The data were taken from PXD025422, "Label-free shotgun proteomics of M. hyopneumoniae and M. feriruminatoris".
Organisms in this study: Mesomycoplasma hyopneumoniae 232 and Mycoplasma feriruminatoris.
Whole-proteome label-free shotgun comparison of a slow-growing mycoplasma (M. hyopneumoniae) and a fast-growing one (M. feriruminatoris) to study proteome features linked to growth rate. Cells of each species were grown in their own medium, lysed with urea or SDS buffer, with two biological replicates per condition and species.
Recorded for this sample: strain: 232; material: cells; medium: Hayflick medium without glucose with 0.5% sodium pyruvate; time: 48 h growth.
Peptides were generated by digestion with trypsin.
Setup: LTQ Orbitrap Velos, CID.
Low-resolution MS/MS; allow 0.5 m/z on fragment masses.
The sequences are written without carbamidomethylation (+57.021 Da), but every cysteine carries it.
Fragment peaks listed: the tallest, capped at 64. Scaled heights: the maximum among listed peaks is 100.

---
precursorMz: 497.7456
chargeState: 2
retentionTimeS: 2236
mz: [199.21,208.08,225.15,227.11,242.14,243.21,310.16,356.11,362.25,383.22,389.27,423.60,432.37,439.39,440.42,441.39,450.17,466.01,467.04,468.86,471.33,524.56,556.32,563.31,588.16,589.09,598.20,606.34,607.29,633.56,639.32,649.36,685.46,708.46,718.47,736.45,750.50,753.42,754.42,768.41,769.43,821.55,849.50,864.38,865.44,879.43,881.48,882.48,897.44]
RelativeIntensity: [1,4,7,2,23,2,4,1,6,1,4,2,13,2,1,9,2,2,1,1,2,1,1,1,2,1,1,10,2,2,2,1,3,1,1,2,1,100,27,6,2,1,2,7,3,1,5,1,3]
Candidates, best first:
  IQFEDSGAK - 0.98
Theoretical neutral mass: 993.4767 Da; Error: -0.1 ppm; Cleavages seen: 4 of 8; Organism: Mesomycoplasma hyopneumoniae; Stretches of unproven order: E4-D5, S6-K9
Peak labels: b_2-NH3 225.15; b_2 242.14; y_4 362.25; b_3 389.27; y_8-H2O²⁺ 432.37; y_8²⁺ 441.39; y_6 606.34; y_6 M+1 607.29; y_7-NH3 736.45; y_7 753.42; y_7 M+1 754.42; y_8-NH3 864.38; y_8-NH3 M+1 865.44; y_8 881.48; y_8 M+1 882.48